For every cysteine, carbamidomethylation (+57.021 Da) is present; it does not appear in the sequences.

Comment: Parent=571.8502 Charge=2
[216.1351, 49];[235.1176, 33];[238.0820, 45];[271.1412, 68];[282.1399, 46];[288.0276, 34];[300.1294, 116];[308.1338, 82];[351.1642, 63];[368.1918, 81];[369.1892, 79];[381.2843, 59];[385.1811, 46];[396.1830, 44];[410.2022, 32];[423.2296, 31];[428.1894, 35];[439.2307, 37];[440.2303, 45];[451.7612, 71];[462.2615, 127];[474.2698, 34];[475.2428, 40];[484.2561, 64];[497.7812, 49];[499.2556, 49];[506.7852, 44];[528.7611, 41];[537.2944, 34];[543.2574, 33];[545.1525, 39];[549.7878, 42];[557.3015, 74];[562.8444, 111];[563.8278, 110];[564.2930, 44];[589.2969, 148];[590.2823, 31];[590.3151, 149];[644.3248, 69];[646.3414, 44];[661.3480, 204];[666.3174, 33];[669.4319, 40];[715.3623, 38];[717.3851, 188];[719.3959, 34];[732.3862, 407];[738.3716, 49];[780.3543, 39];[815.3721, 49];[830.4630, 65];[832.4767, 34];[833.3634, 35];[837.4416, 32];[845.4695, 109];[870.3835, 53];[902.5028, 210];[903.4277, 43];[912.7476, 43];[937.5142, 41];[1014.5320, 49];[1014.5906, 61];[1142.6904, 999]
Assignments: y4 474.2698, prec-18^2+ 562.8444, y5 589.2969, b6 669.4319, y6 717.3851, y7 830.4630, y9 1014.5906, prec 1142.6904
Likeliest peptide: KLALKDEIGR (0.90)
PTMs: none
Chemical formula: C50H91N15O15
Monoisotopic mass: 1141.6819 Da
Precursor mass error: +3.4 ppm
Explained intensity: 31%
Backbone bonds with an ion: 5 of 9
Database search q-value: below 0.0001
Species: Caulobacter vibrioides
Precursor neutral mass: 1141.686 Da
Order not shown by the fragments: L2-A3, E7-R10
Probable second peptide in the scan: GGQGLAAQDLSK (2+, m/z 572.80): b4 300.1294, y5 590.3151, y6 661.3480, y7 732.3862, y8 845.4695

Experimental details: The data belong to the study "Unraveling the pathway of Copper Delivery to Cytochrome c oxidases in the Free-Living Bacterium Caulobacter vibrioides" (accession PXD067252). Sample source (organism): Caulobacter vibrioides NA1000. Conditions of this sample: strain: NA1000; material: whole cells. The protease used was trypsin. MS used: timsTOF Pro.